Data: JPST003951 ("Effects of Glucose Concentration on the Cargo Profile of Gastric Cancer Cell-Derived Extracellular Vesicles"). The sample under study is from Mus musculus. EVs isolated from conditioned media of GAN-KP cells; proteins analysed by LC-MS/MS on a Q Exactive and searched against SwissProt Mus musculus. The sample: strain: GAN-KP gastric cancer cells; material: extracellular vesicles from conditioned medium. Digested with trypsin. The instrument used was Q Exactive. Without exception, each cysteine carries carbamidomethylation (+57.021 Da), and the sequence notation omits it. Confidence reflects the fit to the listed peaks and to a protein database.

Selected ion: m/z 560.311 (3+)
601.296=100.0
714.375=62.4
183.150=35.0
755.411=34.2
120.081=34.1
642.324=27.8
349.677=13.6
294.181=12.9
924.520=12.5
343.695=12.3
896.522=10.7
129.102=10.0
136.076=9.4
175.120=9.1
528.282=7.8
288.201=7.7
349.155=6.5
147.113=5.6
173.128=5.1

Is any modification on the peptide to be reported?
None.

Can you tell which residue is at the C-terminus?
Lysine, written K.

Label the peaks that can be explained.
y1+ +K	147.113
y2+ +F	294.181
y4+ +SF	528.282
y5+ +N	642.324
y6+ +I	755.411
b5+	601.296
b6+ +L	714.375
b8+ +PI	924.520
y1-H2O+	129.102
a2+	173.128
a8+	896.522
F immonium	120.081

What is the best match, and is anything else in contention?
SIREDLPIINSFFK (prob. 99%)

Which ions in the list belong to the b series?
b5, b6 and b8.

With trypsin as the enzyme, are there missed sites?
The enzyme failed to cut after R3, giving a count of 1.

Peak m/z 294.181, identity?
The peak at m/z 294.181 is the ion y2+, which here means the last 2 residues (FK), charge 1+.

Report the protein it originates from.
Transport and Golgi organization protein 1 homolog (Mia3, Q8BI84), residues 898 to 911.